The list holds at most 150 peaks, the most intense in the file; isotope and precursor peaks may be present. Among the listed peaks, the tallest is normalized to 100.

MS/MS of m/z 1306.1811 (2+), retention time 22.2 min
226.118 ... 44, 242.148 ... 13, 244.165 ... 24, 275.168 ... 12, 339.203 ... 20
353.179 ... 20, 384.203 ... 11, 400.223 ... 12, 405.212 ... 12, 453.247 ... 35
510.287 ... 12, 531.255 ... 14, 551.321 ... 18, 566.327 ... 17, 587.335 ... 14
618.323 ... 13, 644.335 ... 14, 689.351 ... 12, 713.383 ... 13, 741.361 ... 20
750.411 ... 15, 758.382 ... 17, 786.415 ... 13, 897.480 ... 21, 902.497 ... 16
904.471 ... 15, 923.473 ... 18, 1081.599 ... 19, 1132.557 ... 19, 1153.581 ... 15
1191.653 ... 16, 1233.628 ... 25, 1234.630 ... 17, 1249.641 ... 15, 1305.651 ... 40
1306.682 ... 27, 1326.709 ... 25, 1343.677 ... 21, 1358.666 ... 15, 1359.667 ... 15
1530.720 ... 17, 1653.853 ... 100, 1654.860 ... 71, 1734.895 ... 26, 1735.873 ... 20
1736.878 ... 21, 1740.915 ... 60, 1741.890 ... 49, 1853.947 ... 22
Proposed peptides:
- SALQFAASVGSLMITTEAMITELPK selected as M+2 (probable, 90%)
Modifications: none | Chemical formula: C115H193N27O37S2 | Explained intensity: 16% | Neutral mass: 2610.348 Da (M+2 peak) | Stretches of unproven order: S1-Q4, F5-A6, S8-V9, G10-I14, T15-E17, A18-I20, T21-L23, P24-K25
Fragment assignments: 244.165: y2; 400.223: b4; 587.335: y5; 618.323: b6; 689.351: b7; 758.382: b8-H2O; 902.497: y8; 1233.628: y11; 1234.630: y11 M+1; 1734.895: y16

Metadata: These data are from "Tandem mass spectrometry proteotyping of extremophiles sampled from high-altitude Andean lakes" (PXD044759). Sample conditions: organism: unclassified Chromatiaceae bacterium; strain: isolate SS13; material: cells. For digestion, trypsin was used. The instrument in this experiment was Q Exactive HF.